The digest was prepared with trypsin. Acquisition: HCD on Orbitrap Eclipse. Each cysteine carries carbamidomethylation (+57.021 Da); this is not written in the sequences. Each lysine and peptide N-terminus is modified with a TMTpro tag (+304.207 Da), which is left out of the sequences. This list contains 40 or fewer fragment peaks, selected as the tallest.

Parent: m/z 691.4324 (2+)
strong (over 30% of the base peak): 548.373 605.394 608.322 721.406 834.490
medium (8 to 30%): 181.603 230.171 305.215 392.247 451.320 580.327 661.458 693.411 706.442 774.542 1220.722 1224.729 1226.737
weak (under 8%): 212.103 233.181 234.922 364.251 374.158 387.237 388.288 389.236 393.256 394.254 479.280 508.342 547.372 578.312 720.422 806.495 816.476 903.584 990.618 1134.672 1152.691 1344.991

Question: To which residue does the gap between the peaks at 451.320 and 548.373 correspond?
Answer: A difference of 97.053 is observed; it matches proline (P), residue mass 97.053.

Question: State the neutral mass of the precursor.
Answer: Mass (neutral) 1380.850 Da, computed as (m/z − 1.00728) × 2.

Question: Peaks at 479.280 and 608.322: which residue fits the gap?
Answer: The difference is 129.042, which corresponds to glutamate (E), residue mass 129.043.

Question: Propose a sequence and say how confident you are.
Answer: SSEILPK (99%)

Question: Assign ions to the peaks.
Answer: cleaved tag 305.215, a1 364.251, b1 392.247, y1 451.320, b2 479.280, y2 548.373, a3 580.327, b3 608.322, y3 661.458, a4 693.411, b4 721.406, y4 774.542, a5 806.495, b5-H2O 816.476, b5 834.490, y5 903.584, y6 990.618

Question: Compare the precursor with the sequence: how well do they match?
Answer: Calculation gives m/z 691.4310, hence an error of +2.1 ppm.